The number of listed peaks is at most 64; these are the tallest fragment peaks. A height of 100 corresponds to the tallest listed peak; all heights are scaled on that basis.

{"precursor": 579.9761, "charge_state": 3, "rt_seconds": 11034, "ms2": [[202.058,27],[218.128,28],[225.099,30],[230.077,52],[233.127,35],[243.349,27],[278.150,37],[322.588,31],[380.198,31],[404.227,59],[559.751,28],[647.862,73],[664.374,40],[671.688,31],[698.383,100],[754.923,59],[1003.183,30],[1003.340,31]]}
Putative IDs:
1) NDITPVGELLLFAASR plus a sodium ion in place of a proton (+21.982 Da), site not determined (possible)
Observed mass: 1736.906 Da
Fragment ions: y4 404.227, y6 664.374, y12^2 647.862, y13^2 698.383, y14^2 754.923, b2 230.077

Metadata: Derived from Chlorobaculum tepidum TLS. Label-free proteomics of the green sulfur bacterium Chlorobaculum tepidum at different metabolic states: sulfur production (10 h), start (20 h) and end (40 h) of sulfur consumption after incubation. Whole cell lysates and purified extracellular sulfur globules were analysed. The sample was digested using trypsin. Fragmentation type: HCD.